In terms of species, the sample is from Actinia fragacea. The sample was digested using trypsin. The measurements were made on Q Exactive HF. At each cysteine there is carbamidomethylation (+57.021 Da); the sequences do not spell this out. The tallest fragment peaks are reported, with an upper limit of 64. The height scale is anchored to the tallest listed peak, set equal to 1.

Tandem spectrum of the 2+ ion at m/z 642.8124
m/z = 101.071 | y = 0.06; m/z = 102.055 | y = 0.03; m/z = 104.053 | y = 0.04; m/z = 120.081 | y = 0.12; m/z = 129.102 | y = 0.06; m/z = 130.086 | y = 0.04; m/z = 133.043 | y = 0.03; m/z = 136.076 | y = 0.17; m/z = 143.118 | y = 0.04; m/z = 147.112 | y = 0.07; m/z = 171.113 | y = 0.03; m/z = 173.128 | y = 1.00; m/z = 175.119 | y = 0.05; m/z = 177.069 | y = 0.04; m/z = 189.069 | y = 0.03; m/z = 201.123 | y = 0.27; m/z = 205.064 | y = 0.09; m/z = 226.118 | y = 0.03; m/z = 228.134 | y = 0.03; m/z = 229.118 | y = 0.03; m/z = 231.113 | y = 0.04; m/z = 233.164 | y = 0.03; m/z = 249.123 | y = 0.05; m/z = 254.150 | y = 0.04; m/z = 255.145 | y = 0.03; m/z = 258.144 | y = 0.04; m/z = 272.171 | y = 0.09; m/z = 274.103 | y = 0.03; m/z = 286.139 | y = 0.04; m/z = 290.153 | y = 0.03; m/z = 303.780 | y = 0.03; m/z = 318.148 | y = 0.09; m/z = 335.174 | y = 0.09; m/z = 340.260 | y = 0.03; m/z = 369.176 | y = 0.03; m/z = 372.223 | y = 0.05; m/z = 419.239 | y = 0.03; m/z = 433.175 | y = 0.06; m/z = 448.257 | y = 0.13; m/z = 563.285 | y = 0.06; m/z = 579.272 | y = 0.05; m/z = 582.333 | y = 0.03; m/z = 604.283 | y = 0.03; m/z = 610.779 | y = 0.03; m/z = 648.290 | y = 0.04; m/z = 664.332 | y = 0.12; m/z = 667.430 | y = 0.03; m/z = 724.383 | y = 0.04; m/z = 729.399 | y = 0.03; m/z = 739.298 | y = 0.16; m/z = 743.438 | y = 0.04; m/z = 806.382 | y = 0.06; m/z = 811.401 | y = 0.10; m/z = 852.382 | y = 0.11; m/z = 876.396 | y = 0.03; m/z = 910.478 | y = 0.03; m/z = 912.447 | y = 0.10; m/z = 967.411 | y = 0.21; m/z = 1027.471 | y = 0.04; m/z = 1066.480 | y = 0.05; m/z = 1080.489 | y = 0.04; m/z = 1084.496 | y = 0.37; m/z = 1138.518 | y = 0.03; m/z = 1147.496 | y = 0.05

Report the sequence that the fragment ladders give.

Precursor m/z = 642.8124, charge = 2+, neutral mass = 1283.610 Da.

y series | from C-terminus | start H2O + H+ (19.018):
y1 147.112: +128.094 = K
y3 335.174: +188.062 = possibly G + M, or S + T
y4 448.257: +113.083 = L/I
y5 563.285: +115.028 = D
y6 664.332: +101.047 = T
y7 811.401: +147.069 = F
y8 912.447: +101.046 = T
y9 1027.471: +115.024 = D
y10 1084.496: +57.025 = G
From the end of the y ladder to the whole peptide (MH+): 200.12 = possibly L/I + S, or T + V

The b series goes from the N-terminus, and its starting value is a proton (1.007):
b2 201.123: +200.116 = possibly L/I + S, or T + V
b3 258.144: +57.021 = G

Reading, N- to C-terminus: <200.116>GDTFTDL<188.062>K (unresolved stretches are given as masses). L = Leu or Ile.

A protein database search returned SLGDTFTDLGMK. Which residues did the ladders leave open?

Gap 200.116 -> SL (200.116)
Gap 188.062 -> GM (188.062)
The peptide's calculated mass is 1283.607 Da.

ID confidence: 99%
Marked peaks:
  104.053 immonium M
  120.081 immonium F
  129.102 y_1-H2O
  130.086 y_1-NH3
  143.118 internal LG-CO
  147.112 y_1
  171.113 internal LG
  173.128 a_2
  189.069 internal GM
  201.123 b_2
  229.118 internal DL
  231.113 internal TF-H2O
  249.123 internal TF
  258.144 b_3
  274.103 internal GDT
  286.139 internal LGD
  318.148 y_3-NH3
  335.174 y_3
  448.257 y_4
  563.285 y_5
  664.332 y_6
  811.401 y_7
  912.447 y_8
  1027.471 y_9
  1066.480 y_10-H2O
  1084.496 y_10